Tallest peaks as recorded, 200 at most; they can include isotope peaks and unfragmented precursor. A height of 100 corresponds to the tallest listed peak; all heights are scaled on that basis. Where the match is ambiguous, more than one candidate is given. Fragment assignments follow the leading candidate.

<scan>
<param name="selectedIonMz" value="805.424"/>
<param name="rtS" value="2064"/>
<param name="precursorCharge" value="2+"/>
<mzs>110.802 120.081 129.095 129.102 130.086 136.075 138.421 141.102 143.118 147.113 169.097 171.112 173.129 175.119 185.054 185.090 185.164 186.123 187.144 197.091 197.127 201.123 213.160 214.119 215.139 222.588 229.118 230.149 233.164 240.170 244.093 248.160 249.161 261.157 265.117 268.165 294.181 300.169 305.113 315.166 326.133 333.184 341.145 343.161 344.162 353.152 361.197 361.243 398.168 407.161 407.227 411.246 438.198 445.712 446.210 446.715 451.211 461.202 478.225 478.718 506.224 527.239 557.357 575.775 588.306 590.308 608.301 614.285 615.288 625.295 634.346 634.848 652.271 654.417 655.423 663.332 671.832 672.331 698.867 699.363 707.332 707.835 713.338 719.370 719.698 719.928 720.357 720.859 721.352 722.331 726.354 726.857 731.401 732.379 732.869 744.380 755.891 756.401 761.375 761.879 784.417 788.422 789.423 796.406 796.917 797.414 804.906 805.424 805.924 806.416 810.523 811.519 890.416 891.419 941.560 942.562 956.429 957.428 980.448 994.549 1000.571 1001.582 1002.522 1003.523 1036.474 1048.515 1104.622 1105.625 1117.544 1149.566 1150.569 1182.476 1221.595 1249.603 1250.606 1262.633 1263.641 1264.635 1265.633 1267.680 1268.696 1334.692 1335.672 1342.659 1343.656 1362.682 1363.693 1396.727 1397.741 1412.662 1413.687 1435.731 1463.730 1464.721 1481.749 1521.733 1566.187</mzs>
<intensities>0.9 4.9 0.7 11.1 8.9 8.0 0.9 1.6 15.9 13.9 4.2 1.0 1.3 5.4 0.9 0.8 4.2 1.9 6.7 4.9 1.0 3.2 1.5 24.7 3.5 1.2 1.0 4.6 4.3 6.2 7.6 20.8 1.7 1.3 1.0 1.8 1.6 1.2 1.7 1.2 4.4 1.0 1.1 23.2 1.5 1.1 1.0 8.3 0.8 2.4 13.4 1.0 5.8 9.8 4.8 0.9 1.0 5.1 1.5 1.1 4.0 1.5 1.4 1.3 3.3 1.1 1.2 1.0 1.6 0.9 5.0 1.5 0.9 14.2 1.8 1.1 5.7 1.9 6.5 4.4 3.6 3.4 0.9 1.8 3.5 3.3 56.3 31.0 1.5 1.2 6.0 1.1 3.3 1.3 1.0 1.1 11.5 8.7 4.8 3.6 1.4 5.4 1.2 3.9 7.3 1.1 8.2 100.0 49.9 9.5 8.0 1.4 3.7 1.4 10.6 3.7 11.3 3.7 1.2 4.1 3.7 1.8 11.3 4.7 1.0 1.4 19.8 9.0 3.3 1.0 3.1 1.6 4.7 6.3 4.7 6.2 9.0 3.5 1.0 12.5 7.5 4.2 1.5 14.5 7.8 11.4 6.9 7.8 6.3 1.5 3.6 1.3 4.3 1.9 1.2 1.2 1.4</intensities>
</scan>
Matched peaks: 147.113 -> y(1) +K, 248.160 -> y(2) +T, 361.243 -> y(3) +L, 654.417 -> y(6) +PPV, 810.523 -> y(7) +R, 941.560 -> y(8) +M, 1104.622 -> y(9) +Y, 1267.680 -> y(10) +Y, 634.346 -> y(10)²⁺, 1396.727 -> y(11) +E, 698.867 -> y(11)²⁺, 755.891 -> y(12)²⁺ +N, 214.119 -> b(2) +VN, 343.161 -> b(3) +E, 506.224 -> b(4) +Y, 956.429 -> b(7) +YMR, 478.718 -> b(7)²⁺, 527.239 -> b(8)²⁺ +P, 575.775 -> b(9)²⁺ +P, 1249.603 -> b(10) +V, 1362.682 -> b(11) +L, 1463.730 -> b(12) +T, 129.102 -> y(1)-H2O, 130.086 -> y(1)-NH3, 230.149 -> y(2)-H2O, 197.091 -> b(2)-NH3, 326.133 -> b(3)-NH3, 186.123 -> a(2), 315.166 -> a(3), 1334.692 -> a(11), 1435.731 -> a(12), 796.917 -> prec-NH3²⁺, 805.424 -> prec²⁺, 185.164 -> VL-CO internal, 187.144 -> LT-CO internal, 197.127 -> PV internal, 213.160 -> VL internal, 215.139 -> LT internal, 244.093 -> NE internal, 294.181 -> PPV internal, 451.211 -> YMR internal, 136.075 -> Imm-Y, 249.161 -> y(2) isotope, 344.162 -> b(3) isotope, 634.848 -> y(10)²⁺ isotope, 655.423 -> y(6) isotope, 699.363 -> y(11)²⁺ isotope, 797.414 -> prec-NH3²⁺ isotope, 805.924 -> prec²⁺ isotope, 942.562 -> y(8) isotope, 957.428 -> b(7) isotope, 1105.625 -> y(9) isotope, 1250.606 -> b(10) isotope, 1363.693 -> b(11) isotope, 1397.741 -> y(11) isotope, 1464.721 -> b(12) isotope
Best candidate: VNEYYMRPPVLTK
ID confidence: 0.99
Modified residues: none
Calculated monoisotopic mass: 1608.8334 Da
Matched intensity: 56%
Bond coverage: 12 of 12
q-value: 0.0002
Protein match: Sodium/potassium-transporting ATPase subunit beta-2 (PSYICH_LOCUS624, A0A9P0CGP9)
Residues: 6-18
Protein's organism: Psylliodes chrysocephalus
Neutral mass: 1608.833 Da

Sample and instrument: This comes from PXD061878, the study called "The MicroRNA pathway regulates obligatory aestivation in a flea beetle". Species sampled: Psylliodes chrysocephalus. Recorded for this sample: material: whole body, adult females (pool of 4). Protease: trypsin. Instrument and fragmentation method: Q Exactive, HCD.